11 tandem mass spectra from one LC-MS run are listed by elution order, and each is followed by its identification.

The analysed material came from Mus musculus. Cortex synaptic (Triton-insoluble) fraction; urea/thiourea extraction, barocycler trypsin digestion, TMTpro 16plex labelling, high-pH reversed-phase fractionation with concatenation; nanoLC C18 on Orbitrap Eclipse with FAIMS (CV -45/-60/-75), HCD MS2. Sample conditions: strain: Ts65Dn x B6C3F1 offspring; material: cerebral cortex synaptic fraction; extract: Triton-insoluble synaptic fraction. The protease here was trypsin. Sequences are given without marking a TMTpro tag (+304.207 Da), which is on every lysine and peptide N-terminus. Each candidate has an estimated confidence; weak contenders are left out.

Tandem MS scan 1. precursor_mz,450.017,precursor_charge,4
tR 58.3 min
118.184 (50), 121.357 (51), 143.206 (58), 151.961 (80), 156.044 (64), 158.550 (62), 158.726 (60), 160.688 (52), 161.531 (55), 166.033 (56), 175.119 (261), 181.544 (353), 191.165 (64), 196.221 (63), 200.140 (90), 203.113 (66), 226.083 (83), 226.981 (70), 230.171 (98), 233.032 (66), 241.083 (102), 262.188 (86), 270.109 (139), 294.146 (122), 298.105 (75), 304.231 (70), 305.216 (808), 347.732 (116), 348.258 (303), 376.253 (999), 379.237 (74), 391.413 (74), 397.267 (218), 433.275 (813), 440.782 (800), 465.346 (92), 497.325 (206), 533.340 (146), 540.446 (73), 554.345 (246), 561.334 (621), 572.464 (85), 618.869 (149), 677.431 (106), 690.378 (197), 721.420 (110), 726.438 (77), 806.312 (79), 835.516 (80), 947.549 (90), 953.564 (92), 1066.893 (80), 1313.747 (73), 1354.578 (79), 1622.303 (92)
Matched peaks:
* 175.119 = y1+
* 347.732 = y3++
* 397.267 = y4++
* 440.782 = y5++
* 497.325 = y6++
* 554.345 = y7++
* 618.869 = y8++
* 376.253 = b1+
* 433.275 = b2+
* 561.334 = b3+
* 690.378 = b4+
* 677.431 = y3-NH3+
* 348.258 = a1+
* 533.340 = a3+
* 305.216 = cleaved tag
Best match: AGQENISVSKR, near certain, 99%

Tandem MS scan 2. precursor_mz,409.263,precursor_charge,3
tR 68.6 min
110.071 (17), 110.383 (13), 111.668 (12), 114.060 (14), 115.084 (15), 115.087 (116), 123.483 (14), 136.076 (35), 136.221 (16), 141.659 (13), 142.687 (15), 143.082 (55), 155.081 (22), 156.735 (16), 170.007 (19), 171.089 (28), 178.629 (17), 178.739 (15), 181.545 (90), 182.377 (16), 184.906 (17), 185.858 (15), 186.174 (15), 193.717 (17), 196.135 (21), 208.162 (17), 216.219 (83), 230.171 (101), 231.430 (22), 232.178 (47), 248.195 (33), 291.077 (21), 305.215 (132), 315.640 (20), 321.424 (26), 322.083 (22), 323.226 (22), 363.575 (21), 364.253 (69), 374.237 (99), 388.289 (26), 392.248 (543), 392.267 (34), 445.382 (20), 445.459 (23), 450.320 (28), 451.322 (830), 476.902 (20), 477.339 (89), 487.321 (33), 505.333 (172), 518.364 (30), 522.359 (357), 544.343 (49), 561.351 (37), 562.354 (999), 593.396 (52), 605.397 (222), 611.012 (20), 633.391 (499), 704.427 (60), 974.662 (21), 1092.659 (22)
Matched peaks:
* 451.322 = y1+
* 522.359 = y2+
* 593.396 = y3+
* 392.248 = b1+
* 505.333 = b2+
* 562.354 = b3+
* 633.391 = b4+
* 704.427 = b5+
* 487.321 = b2-H2O+
* 544.343 = b3-H2O+
* 364.253 = a1+
* 477.339 = a2+
* 605.397 = a4+
* 115.087 = int(AA-CO)
* 143.082 = int(AA)
* 305.215 = cleaved tag
Best match: SIGAAAK, near certain, 98%

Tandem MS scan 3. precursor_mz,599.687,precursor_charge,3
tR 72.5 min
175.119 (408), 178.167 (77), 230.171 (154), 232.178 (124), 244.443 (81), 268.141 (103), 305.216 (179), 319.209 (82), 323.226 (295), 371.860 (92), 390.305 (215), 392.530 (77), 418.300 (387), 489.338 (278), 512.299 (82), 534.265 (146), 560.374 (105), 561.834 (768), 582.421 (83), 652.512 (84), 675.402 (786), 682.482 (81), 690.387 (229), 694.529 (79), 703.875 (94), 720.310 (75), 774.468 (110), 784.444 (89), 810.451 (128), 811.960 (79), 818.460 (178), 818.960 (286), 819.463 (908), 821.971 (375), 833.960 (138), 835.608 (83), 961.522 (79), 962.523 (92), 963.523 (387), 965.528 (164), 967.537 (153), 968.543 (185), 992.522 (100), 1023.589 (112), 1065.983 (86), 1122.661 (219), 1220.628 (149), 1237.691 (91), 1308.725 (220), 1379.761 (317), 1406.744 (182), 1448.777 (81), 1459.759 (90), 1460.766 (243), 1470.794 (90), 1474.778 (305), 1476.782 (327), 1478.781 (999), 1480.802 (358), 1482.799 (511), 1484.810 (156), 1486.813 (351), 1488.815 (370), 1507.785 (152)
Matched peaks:
* 175.119 = y1+
* 534.265 = y5+
* 1023.589 = y7+
* 512.299 = y7++
* 1122.661 = y8+
* 561.834 = y8++
* 1237.691 = y9+
* 1308.725 = y10+
* 1379.761 = y11+
* 690.387 = y11++
* 418.300 = b1+
* 489.338 = b2+
* 560.374 = b3+
* 675.402 = b4+
* 774.468 = b5+
* 390.305 = a1+
* 305.216 = cleaved tag
Best match: LAADVGKGSSQR, near certain, 99%

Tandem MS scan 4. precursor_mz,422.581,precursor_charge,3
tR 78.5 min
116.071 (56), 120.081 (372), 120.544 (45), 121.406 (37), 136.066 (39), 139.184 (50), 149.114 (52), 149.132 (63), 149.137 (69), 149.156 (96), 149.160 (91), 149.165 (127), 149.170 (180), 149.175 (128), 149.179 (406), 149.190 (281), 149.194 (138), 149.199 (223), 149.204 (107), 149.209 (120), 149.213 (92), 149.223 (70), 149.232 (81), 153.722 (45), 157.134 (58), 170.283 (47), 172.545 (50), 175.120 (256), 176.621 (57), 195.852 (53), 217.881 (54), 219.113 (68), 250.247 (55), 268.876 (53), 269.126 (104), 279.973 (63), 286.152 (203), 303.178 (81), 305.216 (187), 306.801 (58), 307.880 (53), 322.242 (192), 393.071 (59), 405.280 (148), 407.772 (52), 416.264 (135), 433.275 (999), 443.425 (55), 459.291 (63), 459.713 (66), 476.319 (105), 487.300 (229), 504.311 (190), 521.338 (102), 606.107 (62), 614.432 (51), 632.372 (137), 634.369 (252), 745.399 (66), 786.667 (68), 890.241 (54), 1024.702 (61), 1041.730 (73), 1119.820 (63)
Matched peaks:
* 175.120 = y1+
* 303.178 = y2+
* 416.264 = y3+
* 487.300 = y4+
* 634.369 = y5+
* 433.275 = b1+
* 504.311 = b2+
* 632.372 = b3+
* 286.152 = y2-NH3+
* 745.399 = y6-NH3+
* 405.280 = a1+
* 476.319 = a2+
* 219.113 = int(FA)
* 120.081 = F immonium
* 305.216 = cleaved tag
Best match: QAQFALQR, near certain, 99%

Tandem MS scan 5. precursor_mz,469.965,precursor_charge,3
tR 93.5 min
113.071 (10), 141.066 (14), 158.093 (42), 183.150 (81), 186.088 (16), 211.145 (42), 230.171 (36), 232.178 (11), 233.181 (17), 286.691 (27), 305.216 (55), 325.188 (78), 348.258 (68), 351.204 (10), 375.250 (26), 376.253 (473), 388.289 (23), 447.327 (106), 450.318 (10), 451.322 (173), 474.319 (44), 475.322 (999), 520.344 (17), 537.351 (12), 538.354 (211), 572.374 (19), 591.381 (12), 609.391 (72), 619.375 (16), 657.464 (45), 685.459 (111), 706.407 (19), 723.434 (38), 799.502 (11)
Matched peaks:
* 451.322 = y1+
* 538.354 = y2+
* 609.391 = y3+
* 723.434 = y4+
* 376.253 = b1+
* 475.322 = b2+
* 572.374 = b3+
* 685.459 = b4+
* 799.502 = b5+
* 520.344 = y2-H2O+
* 591.381 = y3-H2O+
* 706.407 = y4-NH3+
* 348.258 = a1+
* 447.327 = a2+
* 657.464 = a4+
* 158.093 = int(NA-CO)
* 183.150 = int(PL-CO)
* 186.088 = int(NA)
* 211.145 = int(PL)
* 325.188 = int(PLN)
* 305.216 = cleaved tag
Best match: AVPLNASK, near certain, 99%

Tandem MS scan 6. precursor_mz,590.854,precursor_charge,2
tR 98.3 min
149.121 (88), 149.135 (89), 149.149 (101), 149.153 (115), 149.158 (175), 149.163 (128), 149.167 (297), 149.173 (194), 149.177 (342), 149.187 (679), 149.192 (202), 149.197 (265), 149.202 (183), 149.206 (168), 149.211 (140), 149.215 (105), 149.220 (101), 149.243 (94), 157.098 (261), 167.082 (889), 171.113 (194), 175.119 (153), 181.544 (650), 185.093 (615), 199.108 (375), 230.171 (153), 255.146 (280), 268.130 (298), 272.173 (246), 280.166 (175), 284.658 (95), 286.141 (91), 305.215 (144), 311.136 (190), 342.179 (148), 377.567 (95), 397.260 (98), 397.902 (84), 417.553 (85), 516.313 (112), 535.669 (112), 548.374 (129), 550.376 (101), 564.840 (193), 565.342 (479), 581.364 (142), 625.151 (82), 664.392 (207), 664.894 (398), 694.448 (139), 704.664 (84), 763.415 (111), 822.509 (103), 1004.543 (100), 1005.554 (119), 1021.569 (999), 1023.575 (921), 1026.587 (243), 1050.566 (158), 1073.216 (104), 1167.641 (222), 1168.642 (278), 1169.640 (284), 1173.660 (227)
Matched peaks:
* 175.119 = y1+
* 272.173 = y2+
* 763.415 = y6+
* 581.364 = b2+
* 694.448 = b3+
* 822.509 = b4+
* 255.146 = y2-NH3+
* 342.179 = y3-NH3+
* 305.215 = cleaved tag
Best match: LYLQSPR, very likely, 90%

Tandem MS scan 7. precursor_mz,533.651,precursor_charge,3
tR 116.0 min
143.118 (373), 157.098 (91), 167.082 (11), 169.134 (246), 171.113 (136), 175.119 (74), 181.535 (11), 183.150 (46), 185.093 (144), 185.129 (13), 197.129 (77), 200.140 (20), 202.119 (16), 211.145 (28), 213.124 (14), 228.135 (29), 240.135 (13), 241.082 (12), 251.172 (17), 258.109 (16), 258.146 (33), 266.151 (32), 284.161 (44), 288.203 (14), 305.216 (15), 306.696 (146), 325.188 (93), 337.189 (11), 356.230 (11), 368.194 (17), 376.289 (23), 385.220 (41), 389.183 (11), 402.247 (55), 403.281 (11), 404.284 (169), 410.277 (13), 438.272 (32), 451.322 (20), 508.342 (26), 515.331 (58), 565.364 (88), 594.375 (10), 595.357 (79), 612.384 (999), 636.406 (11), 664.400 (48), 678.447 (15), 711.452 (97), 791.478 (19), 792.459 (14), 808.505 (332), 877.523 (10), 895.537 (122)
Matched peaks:
* 451.322 = y1+
* 508.342 = y2+
* 565.364 = y3+
* 678.447 = y4+
* 404.284 = b1+
* 664.400 = b3+
* 792.459 = b4+
* 376.289 = a1+
* 636.406 = a3+
* 305.216 = cleaved tag
Best match: VPYQELGGK, very likely, 90%

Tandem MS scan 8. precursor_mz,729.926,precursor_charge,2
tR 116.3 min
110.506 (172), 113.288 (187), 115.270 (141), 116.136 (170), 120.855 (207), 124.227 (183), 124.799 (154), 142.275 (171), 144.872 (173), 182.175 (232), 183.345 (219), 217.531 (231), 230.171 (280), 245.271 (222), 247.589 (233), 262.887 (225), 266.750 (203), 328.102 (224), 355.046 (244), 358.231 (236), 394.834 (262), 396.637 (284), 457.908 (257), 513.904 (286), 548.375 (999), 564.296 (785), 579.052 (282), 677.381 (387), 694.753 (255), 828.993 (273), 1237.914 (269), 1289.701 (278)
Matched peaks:
* 548.375 = y2+
* 564.296 = b3+
* 677.381 = b4+
Best match: GSDLFSPK, very likely, 90%

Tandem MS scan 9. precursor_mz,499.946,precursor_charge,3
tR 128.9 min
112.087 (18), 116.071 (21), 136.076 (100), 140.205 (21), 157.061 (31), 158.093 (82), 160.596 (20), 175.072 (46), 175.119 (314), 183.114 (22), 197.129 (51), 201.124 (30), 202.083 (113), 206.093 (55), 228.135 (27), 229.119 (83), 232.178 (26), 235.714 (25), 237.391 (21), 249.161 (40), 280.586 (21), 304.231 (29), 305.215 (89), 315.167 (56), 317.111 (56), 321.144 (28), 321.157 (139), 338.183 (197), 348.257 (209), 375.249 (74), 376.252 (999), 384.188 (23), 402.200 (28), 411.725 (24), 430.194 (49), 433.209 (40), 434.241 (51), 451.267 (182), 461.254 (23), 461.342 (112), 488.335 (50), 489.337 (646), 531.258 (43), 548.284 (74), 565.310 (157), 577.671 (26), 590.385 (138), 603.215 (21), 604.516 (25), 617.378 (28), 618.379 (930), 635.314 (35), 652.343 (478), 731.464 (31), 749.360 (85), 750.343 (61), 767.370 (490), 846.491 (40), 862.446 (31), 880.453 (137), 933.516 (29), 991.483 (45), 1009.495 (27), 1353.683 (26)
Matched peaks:
* 175.119 = y1+
* 338.183 = y2+
* 451.267 = y3+
* 565.310 = y4+
* 652.343 = y5+
* 767.370 = y6+
* 384.188 = y6++
* 880.453 = y7+
* 1009.495 = y8+
* 376.252 = b1+
* 489.337 = b2+
* 618.379 = b3+
* 731.464 = b4+
* 846.491 = b5+
* 933.516 = b6+
* 158.093 = y1-NH3+
* 321.157 = y2-NH3+
* 434.241 = y3-NH3+
* 548.284 = y4-NH3+
* 635.314 = y5-NH3+
* 749.360 = y6-H2O+
* 750.343 = y6-NH3+
* 862.446 = y7-H2O+
* 991.483 = y8-H2O+
* 348.257 = a1+
* 461.342 = a2+
* 590.385 = a3+
* 201.124 = int(LD-CO)
* 202.083 = int(SN)
* 228.135 = int(NL)
* 229.119 = int(LD)
* 315.167 = int(SNL)
* 317.111 = int(DSN)
* 430.194 = int(LDSN)
* 112.087 = R-NH3 immonium
* 136.076 = Y immonium
* 305.215 = cleaved tag
Best match: ALELDSNLYR, near certain, 99%

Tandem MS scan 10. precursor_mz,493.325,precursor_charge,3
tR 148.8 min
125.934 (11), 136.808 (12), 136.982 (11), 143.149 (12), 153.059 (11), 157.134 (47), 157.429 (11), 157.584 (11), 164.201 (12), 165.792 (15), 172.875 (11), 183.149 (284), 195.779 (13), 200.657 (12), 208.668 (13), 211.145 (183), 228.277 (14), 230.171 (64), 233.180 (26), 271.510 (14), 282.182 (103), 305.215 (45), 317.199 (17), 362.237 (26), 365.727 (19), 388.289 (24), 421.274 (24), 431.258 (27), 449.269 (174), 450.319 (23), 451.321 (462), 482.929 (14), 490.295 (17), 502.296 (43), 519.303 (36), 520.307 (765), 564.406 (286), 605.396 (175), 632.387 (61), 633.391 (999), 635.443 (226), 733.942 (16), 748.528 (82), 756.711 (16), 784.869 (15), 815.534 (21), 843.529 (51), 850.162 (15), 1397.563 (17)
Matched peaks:
* 451.321 = y1+
* 564.406 = y2+
* 635.443 = y3+
* 748.528 = y4+
* 362.237 = b1+
* 449.269 = b2+
* 520.307 = b3+
* 633.391 = b4+
* 843.529 = b6+
* 431.258 = b2-H2O+
* 502.296 = b3-H2O+
* 421.274 = a2+
* 605.396 = a4+
* 815.534 = a6+
* 183.149 = int(LP-CO)
* 211.145 = int(LP)
* 282.182 = int(ALP)
* 305.215 = cleaved tag
Best match: GSALPLAIK, near certain, 99%

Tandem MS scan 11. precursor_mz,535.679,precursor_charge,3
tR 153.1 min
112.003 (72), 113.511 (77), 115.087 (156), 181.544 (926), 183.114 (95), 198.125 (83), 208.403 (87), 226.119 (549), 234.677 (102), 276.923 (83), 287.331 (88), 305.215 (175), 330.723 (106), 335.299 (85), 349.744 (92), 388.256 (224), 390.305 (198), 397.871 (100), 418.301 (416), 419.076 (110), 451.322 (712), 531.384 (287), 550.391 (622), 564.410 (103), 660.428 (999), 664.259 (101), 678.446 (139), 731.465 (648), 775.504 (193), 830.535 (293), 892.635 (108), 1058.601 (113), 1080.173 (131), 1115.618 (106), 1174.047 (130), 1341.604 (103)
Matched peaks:
* 451.322 = y1+
* 550.391 = y2+
* 678.446 = y3+
* 775.504 = y4+
* 388.256 = y4++
* 418.301 = b1+
* 531.384 = b2+
* 660.428 = b3+
* 731.465 = b4+
* 830.535 = b5+
* 390.305 = a1+
* 198.125 = int(PQ-CO)
* 226.119 = int(PQ)
* 305.215 = cleaved tag
Best match: ILEAVPQVK, near certain, 99%